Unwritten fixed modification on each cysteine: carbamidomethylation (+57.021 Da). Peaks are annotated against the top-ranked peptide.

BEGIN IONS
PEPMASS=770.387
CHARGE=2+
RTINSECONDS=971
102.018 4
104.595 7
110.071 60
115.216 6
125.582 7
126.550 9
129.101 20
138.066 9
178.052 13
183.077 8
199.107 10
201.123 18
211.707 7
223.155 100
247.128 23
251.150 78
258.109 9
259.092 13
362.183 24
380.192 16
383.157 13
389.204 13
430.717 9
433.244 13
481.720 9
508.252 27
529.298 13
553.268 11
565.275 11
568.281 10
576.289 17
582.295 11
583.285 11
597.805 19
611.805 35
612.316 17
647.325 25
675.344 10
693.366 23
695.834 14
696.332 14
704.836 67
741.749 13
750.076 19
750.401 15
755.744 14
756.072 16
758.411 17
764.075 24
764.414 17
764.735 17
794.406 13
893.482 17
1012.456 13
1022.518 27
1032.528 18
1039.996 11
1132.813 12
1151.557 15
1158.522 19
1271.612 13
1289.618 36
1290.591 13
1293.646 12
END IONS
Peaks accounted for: Imm-H (110.071), internal TV (201.123), a2 (223.155), y2 (247.128), b2 (251.150), internal EQ (258.109), internal EE (259.092), b3-H2O (362.183), b3 (380.192), y4 (389.204), b4 (508.252), b5 (565.275), b10++ (576.289), b11++ (611.805), b12++ (647.325), b6-H2O (675.344), b6 (693.366), b13-H2O++ (695.834), b13-NH3++ (696.332), b13++ (704.836), b7 (794.406), b8 (893.482), b9 (1022.518), y10 (1032.528), b10 (1151.557), y12-H2O (1271.612), y12 (1289.618), b12 (1293.646)
Best hit: HIEQGKTVEEAADL (99%)
PTMs: none; Calculated monoisotopic mass: 1538.7577 Da; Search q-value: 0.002; From protein: Isoaspartyl peptidase/L-asparaginase (ASRGL1, Q7L266); Residues: 237-250; Species: Homo sapiens; Precursor neutral mass: 1538.759 Da; Order not fixed by the main ion series: H1-I2

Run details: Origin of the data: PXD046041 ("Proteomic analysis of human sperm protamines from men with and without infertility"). organism=Homo sapiens. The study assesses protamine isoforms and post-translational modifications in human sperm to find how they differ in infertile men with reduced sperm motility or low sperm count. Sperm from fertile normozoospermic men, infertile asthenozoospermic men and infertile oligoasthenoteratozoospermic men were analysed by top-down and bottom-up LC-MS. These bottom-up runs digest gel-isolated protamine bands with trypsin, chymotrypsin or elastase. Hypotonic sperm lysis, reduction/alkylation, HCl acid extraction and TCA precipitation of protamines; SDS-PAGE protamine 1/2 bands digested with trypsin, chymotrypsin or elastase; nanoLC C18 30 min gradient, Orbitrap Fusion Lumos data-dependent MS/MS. Sample conditions: material: sperm; extract: acid-extracted protamines, gel bands of protamine 1 and 2. Digestion was done with chymotrypsin. The mass spectrometer was Orbitrap Fusion Lumos.